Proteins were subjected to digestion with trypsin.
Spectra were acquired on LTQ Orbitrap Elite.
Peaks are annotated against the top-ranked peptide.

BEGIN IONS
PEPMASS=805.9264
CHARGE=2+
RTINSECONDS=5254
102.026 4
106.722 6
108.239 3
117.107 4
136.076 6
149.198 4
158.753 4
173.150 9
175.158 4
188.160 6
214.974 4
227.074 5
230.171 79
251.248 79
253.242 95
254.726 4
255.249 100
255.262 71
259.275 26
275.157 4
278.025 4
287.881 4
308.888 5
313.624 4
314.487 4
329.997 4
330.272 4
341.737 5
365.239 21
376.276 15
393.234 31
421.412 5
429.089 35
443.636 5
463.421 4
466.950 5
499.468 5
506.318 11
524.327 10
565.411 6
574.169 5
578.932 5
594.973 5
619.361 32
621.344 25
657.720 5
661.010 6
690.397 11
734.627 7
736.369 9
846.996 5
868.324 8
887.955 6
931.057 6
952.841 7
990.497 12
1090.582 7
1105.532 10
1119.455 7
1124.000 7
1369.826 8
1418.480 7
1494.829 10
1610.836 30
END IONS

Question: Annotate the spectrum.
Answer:
| m/z | ion |
|---|---|
| 136.08 | Imm-Y |
| 230.17 | intact tag |
| 365.24 | a1 |
| 376.28 | y1 |
| 393.23 | b1 |
| 506.32 | b2 |
| 619.36 | y4 |
| 621.34 | b3 |
| 690.40 | y5 |
| 736.37 | b4 |
| 990.50 | y8 |
| 1105.53 | y9 |
| 1610.84 | precursor |

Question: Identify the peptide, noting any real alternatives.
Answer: (+229.16)-YLN(+0.98)DNAAGGEK(+229.16) - 99%

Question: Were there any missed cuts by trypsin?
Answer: Zero missed sites.

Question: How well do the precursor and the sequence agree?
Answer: m/z (calc) = 805.9249; error = +1.8 ppm.

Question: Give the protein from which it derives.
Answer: Lanosterol 14-alpha demethylase (A0A3Q2E4G2), residues 422 to 432.

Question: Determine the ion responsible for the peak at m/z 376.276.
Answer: Ion y1 is the peak at m/z 376.276: the last residue (K), charge 1+.